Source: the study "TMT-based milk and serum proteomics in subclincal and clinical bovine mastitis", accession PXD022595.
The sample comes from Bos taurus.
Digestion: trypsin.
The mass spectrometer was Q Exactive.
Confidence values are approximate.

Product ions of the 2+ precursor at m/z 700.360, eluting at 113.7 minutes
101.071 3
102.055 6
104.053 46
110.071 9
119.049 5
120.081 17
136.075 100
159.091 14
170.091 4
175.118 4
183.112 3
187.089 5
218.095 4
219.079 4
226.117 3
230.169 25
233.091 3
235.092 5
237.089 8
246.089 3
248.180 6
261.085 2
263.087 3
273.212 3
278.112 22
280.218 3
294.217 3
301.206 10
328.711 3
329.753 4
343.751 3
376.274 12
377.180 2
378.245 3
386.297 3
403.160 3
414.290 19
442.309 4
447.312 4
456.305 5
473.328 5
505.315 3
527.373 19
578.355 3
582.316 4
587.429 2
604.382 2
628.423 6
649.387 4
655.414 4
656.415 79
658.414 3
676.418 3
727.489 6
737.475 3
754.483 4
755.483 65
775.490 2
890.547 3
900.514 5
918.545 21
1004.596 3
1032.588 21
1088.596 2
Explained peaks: 237.089 y2, 301.206 b1, 414.290 b2, 527.373 b3, 656.415 b4, 755.483 b5, 918.545 b6, 1032.588 b7, 219.079 y2-H2O, 737.475 b5-H2O, 273.212 a1, 386.297 a2, 628.423 a4, 727.489 a5, 890.547 a6, 1004.596 a7, 218.095 int. NM-CO, 235.092 int. MM-CO, 246.089 int. NM, 263.087 int. MM, 278.112 int. YN, 377.180 int. VYN, 102.055 E immonium, 104.053 M immonium, 136.075 Y immonium, 230.169 whole tag
Peptide call: [TMT6plex]-ALLEVYNMMS (0.99)
Mods: a TMT 6/10/11-plex tag on the N-terminus
Molecular formula: C59[13C]4H103N12[15N]O18S2
Calculated mass: 1398.7090 Da
Intensity explained: 74%
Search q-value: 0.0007
From protein: Complement factor B (CFB, P81187)
Residues: 358-367
Taxon: Bos taurus
Neutral mass: 1398.705 Da
Termini: one end was not made by the enzyme
Residues whose order the peaks leave open: M9-S10